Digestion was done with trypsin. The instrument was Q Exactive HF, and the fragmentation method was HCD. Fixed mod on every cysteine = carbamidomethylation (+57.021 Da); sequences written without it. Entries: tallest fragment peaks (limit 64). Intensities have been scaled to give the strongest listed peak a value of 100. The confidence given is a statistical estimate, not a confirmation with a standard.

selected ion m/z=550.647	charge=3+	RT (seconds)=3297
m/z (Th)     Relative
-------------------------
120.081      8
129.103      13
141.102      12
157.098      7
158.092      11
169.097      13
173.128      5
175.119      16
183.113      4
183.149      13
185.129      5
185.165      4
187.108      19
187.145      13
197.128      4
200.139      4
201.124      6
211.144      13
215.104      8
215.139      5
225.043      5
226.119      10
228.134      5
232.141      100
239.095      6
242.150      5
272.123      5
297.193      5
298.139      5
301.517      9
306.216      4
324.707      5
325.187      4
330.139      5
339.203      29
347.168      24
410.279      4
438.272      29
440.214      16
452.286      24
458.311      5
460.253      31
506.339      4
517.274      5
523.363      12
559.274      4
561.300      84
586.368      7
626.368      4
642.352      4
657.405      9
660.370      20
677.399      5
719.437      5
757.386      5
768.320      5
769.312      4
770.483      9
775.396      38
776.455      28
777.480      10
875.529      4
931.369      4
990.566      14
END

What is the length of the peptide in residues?
The peptide is 16 residues long.

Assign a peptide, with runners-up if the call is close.
LPIQVPAGVDVTIDGR
Probability correct: 99%

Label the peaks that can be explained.
internal GV-28	129.103
internal PA-28	141.102
internal GV	157.098
y1-17	158.092
internal PA	169.097
internal VT-28	173.128
y1	175.119
internal VT-18	183.113
a2	183.149
internal VD-28	187.108
internal TI-28	187.145
internal VP	197.128
internal QV-28	200.139
internal VT	201.124
b2	211.144
internal VD	215.104
internal TI	215.139
internal PAG	226.119
internal QV	228.134
y2	232.141
internal IQ	242.150
internal GVD	272.123
b3-18	306.216
internal QVP	325.187
y3-17	330.139
internal PIQ	339.203
y3	347.168
internal PIQV	438.272
internal PAGVD	440.214
b4	452.286
y4	460.253
y5	561.300
y6-18	642.352
y6	660.370
b7	719.437
y7-18	757.386
y7	775.396
b9	875.529
b10	990.566
Likely also present: KTDDVAGDGTTTATVLAQALVR/4 at m/z 551.55, with y4 458.311, b5 559.274, y5 586.368, y6 657.405